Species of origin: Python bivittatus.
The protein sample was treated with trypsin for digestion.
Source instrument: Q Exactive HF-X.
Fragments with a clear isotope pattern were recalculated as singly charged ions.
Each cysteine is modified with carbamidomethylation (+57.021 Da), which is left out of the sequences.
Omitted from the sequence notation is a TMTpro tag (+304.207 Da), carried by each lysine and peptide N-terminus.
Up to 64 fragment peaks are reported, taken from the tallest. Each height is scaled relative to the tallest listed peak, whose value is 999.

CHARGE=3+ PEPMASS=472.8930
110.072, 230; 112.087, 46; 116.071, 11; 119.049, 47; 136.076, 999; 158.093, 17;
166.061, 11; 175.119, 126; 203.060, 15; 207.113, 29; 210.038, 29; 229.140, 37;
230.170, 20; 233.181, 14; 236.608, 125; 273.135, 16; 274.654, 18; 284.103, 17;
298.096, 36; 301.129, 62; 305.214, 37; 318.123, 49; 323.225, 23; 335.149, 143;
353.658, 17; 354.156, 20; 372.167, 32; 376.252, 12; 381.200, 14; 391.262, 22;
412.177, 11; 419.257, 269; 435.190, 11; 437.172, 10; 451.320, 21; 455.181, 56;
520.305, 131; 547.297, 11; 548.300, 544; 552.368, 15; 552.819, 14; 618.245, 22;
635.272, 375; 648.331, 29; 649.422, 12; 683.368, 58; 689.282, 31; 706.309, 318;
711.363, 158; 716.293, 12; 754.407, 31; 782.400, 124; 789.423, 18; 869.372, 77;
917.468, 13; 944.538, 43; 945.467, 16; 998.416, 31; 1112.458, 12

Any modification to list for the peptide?
No modification to report.

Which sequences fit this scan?
NEYAYHCR (confidence 99%)

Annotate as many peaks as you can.
imm Y at 136.076, b(2) at 548.300, y(4) at 635.272, y(5) at 706.309, b(1) at 419.257, imm H at 110.072, b(3) at 711.363, y(2) at 335.149, a(2) at 520.305, y(1) at 175.119, y(3)++ at 236.608, b(4) at 782.400, y(6) at 869.372, int(YH) at 301.129, a(3) at 683.368, y(3)-NH3 at 455.181, y(2)-NH3 at 318.123, imm R-NH3 at 112.087, whole tag at 305.214, int(HC) at 298.096, int(AYH) at 372.167, y(7) at 998.416, a(4) at 754.407, y(5)-NH3 at 689.282, a(1) at 391.262, y(4)-NH3 at 618.245, y(5)++ at 353.658, y(1)-NH3 at 158.093, b(5) at 945.467, int(YH-CO) at 273.135, a(5) at 917.468, y(6)++ at 435.190

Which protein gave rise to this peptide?
Sialidase-1 (NEU1, A0A9F5N2S6), residues 275 to 282.

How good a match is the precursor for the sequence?
The theoretical value, m/z 472.8932, yields a relative error of -0.4 ppm.